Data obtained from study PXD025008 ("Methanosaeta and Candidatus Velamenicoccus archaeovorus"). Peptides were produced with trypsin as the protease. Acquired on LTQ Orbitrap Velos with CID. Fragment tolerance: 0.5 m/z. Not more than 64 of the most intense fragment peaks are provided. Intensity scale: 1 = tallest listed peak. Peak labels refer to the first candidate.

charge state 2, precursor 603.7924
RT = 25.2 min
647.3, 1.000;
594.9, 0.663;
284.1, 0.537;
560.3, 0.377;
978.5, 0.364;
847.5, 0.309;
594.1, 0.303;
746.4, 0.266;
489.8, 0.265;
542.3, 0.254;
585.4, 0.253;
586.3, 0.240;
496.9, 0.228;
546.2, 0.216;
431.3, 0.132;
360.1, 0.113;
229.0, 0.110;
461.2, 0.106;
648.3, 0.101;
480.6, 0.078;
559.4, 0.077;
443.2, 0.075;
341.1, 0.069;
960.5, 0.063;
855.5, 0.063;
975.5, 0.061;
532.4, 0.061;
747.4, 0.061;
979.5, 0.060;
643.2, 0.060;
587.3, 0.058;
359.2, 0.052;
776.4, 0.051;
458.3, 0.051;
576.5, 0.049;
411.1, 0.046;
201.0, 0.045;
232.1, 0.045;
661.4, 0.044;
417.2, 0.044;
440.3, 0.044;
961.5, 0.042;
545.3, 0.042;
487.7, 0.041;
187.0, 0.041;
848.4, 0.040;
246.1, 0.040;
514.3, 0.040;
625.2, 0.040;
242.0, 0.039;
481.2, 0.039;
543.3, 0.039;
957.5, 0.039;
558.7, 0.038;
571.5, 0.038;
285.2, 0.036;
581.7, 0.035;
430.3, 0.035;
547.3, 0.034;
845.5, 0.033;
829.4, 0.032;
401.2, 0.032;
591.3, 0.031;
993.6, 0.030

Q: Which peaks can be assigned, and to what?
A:
  647.3 y6
  594.9 precursor-H2O++
  560.3 b5
  978.5 y9
  847.5 y8
  746.4 y7
  489.8 y9++
  542.3 b5-H2O
  546.2 y5
  431.3 y4
  360.1 b3 or y3
  229.0 b2
  461.2 b4
  648.3 y6 M+1
  443.2 b4-H2O
  960.5 y9-H2O
  975.5 b9
  747.4 y7 M+1
  979.5 y9 M+1
  776.4 b7
  201.0 a2
  232.1 y2
  661.4 b6
  848.4 y8 M+1
  543.3 b5-H2O M+1
  957.5 b9-H2O
  547.3 y5 M+1

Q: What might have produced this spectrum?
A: VEMTVTDAQGR - 0.99

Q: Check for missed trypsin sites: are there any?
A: No site was missed.

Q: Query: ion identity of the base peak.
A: m/z 647.3: y6, the last 6 residues (TDAQGR), charge 1+.